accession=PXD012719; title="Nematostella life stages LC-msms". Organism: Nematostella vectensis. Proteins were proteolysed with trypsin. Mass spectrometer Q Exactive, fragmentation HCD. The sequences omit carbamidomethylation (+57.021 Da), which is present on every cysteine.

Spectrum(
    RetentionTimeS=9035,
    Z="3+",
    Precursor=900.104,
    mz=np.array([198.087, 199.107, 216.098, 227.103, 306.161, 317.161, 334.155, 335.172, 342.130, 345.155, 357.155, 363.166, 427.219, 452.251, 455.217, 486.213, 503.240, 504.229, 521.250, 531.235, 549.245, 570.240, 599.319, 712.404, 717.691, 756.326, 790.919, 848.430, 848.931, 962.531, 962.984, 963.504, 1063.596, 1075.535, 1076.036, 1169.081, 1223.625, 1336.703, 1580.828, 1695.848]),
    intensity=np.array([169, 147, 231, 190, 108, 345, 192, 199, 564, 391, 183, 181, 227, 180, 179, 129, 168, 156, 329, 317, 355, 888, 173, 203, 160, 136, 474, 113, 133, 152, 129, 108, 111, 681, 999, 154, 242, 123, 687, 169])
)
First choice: GGTFWPEDIDPFLCTHILFSFAK (prob. 0.99)
Calculated mass: 2697.2937 Da
Share of listed intensity explained: 81%
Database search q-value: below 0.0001
Assignments:
198.087 b3-H2O
199.107 int(PE-CO)
216.098 b3
227.103 int(PE)
306.161 int(FW-CO)
334.155 int(FW)
335.172 a4
342.130 int(PED)
345.155 b4-H2O
363.166 b4
452.251 y4
455.217 int(PEDI)
521.250 a5
531.235 b5-H2O
549.245 b5
570.240 int(PEDID)
599.319 y5
712.404 y6
790.919 y13²⁺
848.430 y14²⁺
848.931 y14²⁺+i
1063.596 y9
1075.535 y18²⁺
1076.036 y18²⁺+i
1223.625 y10
1336.703 y11
1580.828 y13
1695.848 y14